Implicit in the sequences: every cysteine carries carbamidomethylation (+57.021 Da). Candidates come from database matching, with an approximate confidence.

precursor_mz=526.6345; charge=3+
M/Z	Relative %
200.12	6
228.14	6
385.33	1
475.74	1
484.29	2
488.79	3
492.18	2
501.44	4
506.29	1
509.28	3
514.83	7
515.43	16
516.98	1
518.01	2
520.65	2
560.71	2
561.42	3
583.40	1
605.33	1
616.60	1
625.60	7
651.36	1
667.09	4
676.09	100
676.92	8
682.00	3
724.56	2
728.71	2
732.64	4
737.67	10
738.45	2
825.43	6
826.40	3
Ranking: {"NLTEPVVELVSHIK": 0.99}
Modified residues: none
Chemical formula: C71H120N18O22
Calculated monoisotopic mass: 1576.8825 Da
Precursor mass error: -0.5 ppm
Intensity explained: 63%
Cleavages seen: 5 of 13
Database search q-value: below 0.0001
Measured neutral mass: 1576.882 Da
Interpreted peaks: 200.12: a2; 228.14: b2; 488.79: y13+++; 560.71: y10++; 625.60: y11++; 676.09: y12++; 732.64: y13++; 825.43: y7; 826.40: y7 13C

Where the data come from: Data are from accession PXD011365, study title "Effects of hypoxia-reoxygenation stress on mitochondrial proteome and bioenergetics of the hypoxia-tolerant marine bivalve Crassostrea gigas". Species: Magallana gigas. Conditions of this sample: material: gill mitochondria; extract: phosphoprotein-enriched mitochondrial proteins. Digest: trypsin. The fragment scans are low resolution (about ±0.5 m/z).